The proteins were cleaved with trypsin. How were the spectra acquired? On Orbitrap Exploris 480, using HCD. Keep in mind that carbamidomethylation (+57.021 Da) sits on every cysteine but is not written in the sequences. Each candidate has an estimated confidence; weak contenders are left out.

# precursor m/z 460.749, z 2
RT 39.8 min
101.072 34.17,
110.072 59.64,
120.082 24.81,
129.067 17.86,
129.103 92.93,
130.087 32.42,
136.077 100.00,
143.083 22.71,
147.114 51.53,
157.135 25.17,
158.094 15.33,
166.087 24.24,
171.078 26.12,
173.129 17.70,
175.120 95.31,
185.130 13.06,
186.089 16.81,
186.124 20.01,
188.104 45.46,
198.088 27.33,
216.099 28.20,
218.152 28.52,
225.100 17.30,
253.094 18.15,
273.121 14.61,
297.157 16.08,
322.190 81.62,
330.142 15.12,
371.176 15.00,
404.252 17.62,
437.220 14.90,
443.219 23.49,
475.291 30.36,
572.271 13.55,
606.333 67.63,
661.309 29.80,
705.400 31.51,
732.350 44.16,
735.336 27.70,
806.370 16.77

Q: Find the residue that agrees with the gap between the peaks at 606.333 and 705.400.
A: The interval measures 99.067 and matches valine (V), residue mass 99.068.

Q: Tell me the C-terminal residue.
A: Lysine, symbol K.

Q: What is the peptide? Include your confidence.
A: NTVMASVAK
Reliability: secure, 99%

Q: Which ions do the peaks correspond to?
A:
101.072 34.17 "none",
110.072 59.64 "none",
120.082 24.81 "none",
129.067 17.86 "none",
129.103 92.93 "y1-H2O",
130.087 32.42 "y1-NH3",
136.077 100.00 "none",
143.083 22.71 "none",
147.114 51.53 "y1",
157.135 25.17 "none",
158.094 15.33 "none",
166.087 24.24 "none",
171.078 26.12 "none",
173.129 17.70 "none",
175.120 95.31 "none",
185.130 13.06 "none",
186.089 16.81 "none",
186.124 20.01 "none",
188.104 45.46 "a2",
198.088 27.33 "b2-H2O",
216.099 28.20 "b2",
218.152 28.52 "y2",
225.100 17.30 "none",
253.094 18.15 "none",
273.121 14.61 "none",
297.157 16.08 "b3-H2O",
322.190 81.62 "none",
330.142 15.12 "none",
371.176 15.00 "none",
404.252 17.62 "y4",
437.220 14.90 "none",
443.219 23.49 "none",
475.291 30.36 "y5",
572.271 13.55 "none",
606.333 67.63 "y6",
661.309 29.80 "none",
705.400 31.51 "y7",
732.350 44.16 "none",
735.336 27.70 "none",
806.370 16.77 "none"